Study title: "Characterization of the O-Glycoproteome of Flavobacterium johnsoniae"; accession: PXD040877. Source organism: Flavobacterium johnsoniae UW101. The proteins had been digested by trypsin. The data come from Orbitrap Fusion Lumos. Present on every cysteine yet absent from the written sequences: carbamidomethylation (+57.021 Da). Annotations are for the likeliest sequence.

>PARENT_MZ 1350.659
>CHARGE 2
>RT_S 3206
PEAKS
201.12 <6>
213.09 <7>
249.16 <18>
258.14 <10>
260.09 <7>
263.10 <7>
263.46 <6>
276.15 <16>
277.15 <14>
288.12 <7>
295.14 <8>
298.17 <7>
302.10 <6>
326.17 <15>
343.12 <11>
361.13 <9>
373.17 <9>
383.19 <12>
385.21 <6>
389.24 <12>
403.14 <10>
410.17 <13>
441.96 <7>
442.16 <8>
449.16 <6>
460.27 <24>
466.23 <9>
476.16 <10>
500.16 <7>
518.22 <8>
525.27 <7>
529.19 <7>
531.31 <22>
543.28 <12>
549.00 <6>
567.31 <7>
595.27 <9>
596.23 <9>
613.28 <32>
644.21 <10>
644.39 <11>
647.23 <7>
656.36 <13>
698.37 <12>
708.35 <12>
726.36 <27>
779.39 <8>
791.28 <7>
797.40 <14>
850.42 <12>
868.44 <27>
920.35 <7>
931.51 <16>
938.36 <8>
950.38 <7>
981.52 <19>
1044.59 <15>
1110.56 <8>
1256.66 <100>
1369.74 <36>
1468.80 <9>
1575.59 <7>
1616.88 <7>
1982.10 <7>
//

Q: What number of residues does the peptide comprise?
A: The peptide is 25 residues long.

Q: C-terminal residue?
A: Lysine, written K.

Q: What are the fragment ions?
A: 276.15 is y2 +EK, 389.24 is y3 +I, 460.27 is y4 +A, 531.31 is y5 +A, 644.39 is y6 +I, 931.51 is y9 +GTE, 1044.59 is y10 +I, 1256.66 is y12 +PD, 1369.74 is y13 +L, 1468.80 is y14 +V, 277.15 is b2 +YL, 258.14 is y2-18, 518.22 is b5-18, 249.16 is a2, 201.12 is LS internal, 213.09 is PD internal, 260.09 is SGD internal, 263.10 is DF internal, 288.12 is TDA internal, 295.14 is FF internal, 302.10 is DAD internal, 326.17 is LPD internal, 361.13 is SGDT internal, 373.17 is LSGD internal, 383.19 is PDIG internal, 385.21 is EIAA internal, 403.14 is DTDA internal, 410.17 is DFF internal, 449.16 is DADF internal, 613.28 is PDIGTE internal

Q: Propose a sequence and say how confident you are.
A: YLSGDTDADFFVLPDIGTEIAAIEK
Chance of being right: 99%

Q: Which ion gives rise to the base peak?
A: That's y12 at m/z 1256.66, in other words the last 12 residues (PDIGTEIAAIEK), charge 1+.

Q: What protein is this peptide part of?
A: Protein translocase subunit SecA (secA, A5F9W6), residues 437 to 461.

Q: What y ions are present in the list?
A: y2, y3, y4, y5, y6, y9, y10, y12, y13 and y14.

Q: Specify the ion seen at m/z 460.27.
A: You are looking at y4 at m/z 460.27, which corresponds to the last 4 residues (AIEK), charge 1+.